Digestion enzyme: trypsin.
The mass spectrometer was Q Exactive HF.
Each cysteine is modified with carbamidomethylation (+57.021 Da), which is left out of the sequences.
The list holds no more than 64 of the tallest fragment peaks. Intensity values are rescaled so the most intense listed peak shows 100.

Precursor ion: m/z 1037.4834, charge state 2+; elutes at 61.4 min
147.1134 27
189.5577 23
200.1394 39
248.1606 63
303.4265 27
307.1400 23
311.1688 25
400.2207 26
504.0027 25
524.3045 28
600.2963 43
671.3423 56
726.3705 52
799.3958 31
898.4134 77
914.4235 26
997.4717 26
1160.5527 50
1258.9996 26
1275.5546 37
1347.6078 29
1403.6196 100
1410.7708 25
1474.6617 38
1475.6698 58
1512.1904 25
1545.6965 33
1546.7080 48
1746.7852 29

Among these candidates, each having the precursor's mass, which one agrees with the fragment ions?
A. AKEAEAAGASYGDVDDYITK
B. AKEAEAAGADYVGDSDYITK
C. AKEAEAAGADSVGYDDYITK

The answer is B. How many b and y ions match? 12 for A, 17 for B and 14 for C.

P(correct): 0.99
Annotated peaks: 147.1134 y1, 200.1394 b2, 248.1606 y2, 311.1688 b3-H2O, 400.2207 b4, 524.3045 y4, 600.2963 b6, 671.3423 b7, 726.3705 y6, 799.3958 b9, 898.4134 y8, 914.4235 b10, 997.4717 y9, 1160.5527 y10, 1275.5546 y11, 1403.6196 y13, 1474.6617 y14, 1475.6698 y14 iso1, 1545.6965 y15, 1546.7080 y15 iso1